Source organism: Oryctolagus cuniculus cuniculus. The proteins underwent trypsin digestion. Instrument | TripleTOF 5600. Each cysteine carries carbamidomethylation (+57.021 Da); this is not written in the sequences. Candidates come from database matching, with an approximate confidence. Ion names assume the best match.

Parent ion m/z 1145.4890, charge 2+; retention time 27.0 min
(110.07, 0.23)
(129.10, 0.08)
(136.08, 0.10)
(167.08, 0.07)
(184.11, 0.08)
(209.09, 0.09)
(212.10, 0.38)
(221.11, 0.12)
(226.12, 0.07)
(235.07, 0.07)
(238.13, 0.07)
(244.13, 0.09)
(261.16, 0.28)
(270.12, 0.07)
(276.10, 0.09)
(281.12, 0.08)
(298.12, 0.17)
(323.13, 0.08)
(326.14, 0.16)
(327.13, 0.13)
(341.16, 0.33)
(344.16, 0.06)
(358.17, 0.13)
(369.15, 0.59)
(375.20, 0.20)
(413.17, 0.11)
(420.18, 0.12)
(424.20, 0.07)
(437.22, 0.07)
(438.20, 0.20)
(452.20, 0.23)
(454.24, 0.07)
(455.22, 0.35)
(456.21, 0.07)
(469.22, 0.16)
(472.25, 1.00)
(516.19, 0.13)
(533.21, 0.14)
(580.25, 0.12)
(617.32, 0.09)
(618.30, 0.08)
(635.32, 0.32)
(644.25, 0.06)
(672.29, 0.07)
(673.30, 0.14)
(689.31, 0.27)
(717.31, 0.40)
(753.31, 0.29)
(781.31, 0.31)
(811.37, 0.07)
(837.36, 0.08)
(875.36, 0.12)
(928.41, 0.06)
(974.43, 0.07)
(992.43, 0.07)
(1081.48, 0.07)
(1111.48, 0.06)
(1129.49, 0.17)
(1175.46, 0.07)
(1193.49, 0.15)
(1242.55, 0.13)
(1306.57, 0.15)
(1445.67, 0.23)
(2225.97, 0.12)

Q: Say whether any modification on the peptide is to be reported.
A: Yes (cyclisation to pyroglutamate on the N-terminus, oxidation on M4 and oxidation on M12).

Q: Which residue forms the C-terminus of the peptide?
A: The residue is lysine (K).

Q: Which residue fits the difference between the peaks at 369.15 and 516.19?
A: gap=147.04; residue=methionine (M) with oxidation; residue mass=147.04

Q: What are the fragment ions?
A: 261.16 is y2 | 375.20 is y3 | 472.25 is y4 | 635.32 is y5 | 837.36 is y7 | 298.12 is b2 | 369.15 is b3 | 516.19 is b4 | 644.25 is b5 | 781.31 is b6 | 1193.49 is b10 | 1306.57 is b11 | 129.10 is y1-H2O | 244.13 is y2-NH3 | 358.17 is y3-NH3 | 454.24 is y4-H2O | 455.22 is y4-NH3 | 618.30 is y5-NH3 | 1445.67 is y13-CH4SO | 452.20 is b4-CH4SO | 580.25 is b5-CH4SO | 717.31 is b6-CH4SO | 928.41 is b8-CH4SO | 1129.49 is b10-CH4SO | 1175.46 is b10-H2O | 270.12 is a2 | 341.16 is a3 | 184.11 is int. PN-CO | 212.10 is int. PN | 235.07 is int. M(ox)S | 326.14 is int. PNN | 533.21 is int. WAM(ox)Q | 673.30 is int. PNSNLM(ox) | 110.07 is immonium H | 136.08 is immonium Y

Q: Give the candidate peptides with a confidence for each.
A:
  (pyro)-QWAM(ox)QHPNSNLM(ox)SDYPNNK | confident, 99%

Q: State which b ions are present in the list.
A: b2, b3, b4, b5, b6, b10 and b11.

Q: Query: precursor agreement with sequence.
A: Against the calculated m/z of 1145.4862, the error is +2.4 ppm.

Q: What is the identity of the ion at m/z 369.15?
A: m/z 369.15: b3, the first 3 residues (QWA), charge 1+.

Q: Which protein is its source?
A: Peptidase M60 domain-containing protein (A0A5F9CFD8), residues 365 to 383 (shared; other genes: 2).